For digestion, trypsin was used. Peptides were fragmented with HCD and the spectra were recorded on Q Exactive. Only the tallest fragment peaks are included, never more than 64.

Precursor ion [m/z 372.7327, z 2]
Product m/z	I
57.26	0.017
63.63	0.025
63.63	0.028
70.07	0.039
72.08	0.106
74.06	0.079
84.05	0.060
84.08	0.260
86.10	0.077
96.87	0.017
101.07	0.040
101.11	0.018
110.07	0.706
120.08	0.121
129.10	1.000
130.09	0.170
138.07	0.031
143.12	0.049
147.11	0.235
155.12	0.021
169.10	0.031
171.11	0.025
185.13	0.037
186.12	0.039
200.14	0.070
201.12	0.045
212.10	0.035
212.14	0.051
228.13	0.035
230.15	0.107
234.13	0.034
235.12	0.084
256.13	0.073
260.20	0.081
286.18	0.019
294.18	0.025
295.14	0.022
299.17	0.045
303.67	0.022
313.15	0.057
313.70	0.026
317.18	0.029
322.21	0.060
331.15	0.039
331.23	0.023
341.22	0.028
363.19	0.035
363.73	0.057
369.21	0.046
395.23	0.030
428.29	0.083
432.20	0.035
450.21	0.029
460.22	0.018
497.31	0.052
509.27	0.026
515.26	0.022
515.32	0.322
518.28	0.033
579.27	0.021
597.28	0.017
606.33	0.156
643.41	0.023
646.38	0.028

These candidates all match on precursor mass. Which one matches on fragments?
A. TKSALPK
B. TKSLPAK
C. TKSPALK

C fits best. Matches among the b and y ions: 7 for A, 7 for B and 9 for C.

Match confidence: 90%
Explained peaks: 147.11 y1, 260.20 y2, 331.23 y3, 428.29 y4, 515.32 y5, 643.41 y6, 322.21 y6++, 230.15 b2, 317.18 b3, 129.10 y1-H2O, 130.09 y1-NH3, 497.31 y5-H2O, 313.70 y6-NH3++, 212.14 b2-H2O, 299.17 b3-H2O, 234.13 b5-H2O++, 74.06 a1, 363.73 prec-H2O++, 256.13 SPA internal, 369.21 SPAL internal, 70.07 imm(P), 84.08 imm(K-NH3), 86.10 imm(L/I), 101.11 imm(K)